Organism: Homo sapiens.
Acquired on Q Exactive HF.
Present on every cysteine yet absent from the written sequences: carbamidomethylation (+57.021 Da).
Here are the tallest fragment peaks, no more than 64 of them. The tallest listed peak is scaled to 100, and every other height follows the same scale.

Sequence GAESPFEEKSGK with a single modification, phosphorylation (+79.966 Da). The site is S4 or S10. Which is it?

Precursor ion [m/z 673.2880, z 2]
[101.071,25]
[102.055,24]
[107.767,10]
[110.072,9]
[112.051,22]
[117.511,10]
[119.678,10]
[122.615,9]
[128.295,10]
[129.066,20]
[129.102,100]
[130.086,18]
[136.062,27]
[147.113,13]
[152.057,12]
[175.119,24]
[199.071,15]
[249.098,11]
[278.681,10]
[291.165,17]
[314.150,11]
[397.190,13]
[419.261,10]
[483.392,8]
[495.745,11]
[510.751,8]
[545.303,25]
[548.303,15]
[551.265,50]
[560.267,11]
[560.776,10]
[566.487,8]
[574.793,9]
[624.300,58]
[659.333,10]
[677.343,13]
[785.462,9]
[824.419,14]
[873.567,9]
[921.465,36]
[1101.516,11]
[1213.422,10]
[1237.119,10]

What is seen for y3 at 291.165, y5 at 548.303 and y8 at 921.465 fits S4 and does not fit S10. The modification sits at S4, so the peptide is GAES[+79.9663]PFEEKSGK.

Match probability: 0.99
Assigned peaks:
m/z 101.071: a2
m/z 102.055: imm(E)
m/z 129.066: b2
m/z 129.102: y1-H2O
m/z 130.086: y1-NH3
m/z 147.113: y1
m/z 291.165: y3
m/z 419.261: y4
m/z 495.745: y9-H3PO4²⁺
m/z 548.303: y5
m/z 560.267: y10-H3PO4²⁺
m/z 560.776: y10-H3PO4²⁺ M+1
m/z 624.300: p-H3PO4²⁺
m/z 659.333: y6-H2O
m/z 677.343: y6
m/z 824.419: y7
m/z 921.465: y8